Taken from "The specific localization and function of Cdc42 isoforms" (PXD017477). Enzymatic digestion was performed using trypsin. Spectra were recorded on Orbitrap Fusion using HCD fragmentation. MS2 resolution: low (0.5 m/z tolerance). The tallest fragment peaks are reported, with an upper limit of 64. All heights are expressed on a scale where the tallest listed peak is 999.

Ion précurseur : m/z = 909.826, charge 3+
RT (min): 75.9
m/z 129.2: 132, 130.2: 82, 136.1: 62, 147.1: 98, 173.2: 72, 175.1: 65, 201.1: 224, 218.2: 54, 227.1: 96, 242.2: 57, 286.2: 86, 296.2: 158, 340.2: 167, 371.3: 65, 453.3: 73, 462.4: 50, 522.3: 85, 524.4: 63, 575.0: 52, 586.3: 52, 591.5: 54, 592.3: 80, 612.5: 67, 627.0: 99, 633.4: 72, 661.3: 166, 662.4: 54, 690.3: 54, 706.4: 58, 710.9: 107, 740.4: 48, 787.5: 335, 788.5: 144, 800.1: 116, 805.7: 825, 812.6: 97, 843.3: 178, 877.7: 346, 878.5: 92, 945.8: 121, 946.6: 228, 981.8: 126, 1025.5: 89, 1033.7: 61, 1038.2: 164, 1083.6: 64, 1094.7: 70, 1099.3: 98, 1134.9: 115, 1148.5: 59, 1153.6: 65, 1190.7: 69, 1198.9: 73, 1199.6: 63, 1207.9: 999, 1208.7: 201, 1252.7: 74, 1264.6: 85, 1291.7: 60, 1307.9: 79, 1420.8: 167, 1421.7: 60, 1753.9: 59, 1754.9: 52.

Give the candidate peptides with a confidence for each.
{"ISIPELLAHPYVQIQTHPVNQMAK": "99%"}

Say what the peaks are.
147.1: y1
218.2: y2
175.1: y3^2+
591.5: y5
690.3: y6
787.5: y7
1025.5: y9
1153.6: y10
1753.9: y15
877.7: y15^2+
945.8: y16^2+
981.8: y17^2+
1038.2: y18^2+
1094.7: y19^2+
1207.9: y21^2+
805.7: y21^3+
1264.6: y22^2+
1307.9: y23^2+
201.1: b2
129.2: y1-18
522.3: b5-18
173.2: a2
286.2: a3
296.2: b3-18 or y5^2+
843.3: y22^3+ or b15-18^2+
136.1: Imm-Y
788.5: y7 13C
1754.9: y15 13C

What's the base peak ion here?
m/z 1207.9 corresponds to y21^2+, i.e. the last 21 residues (PELLAHPYVQIQTHPVNQMAK), charge 2+.

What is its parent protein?
Dual specificity protein kinase TTK (TTK, P33981), residues 780 to 803.

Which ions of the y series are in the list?
y1, y2, y3, y5, y6, y7, y9, y10, y15, y16, y17, y18, y19, y21, y22 and y23.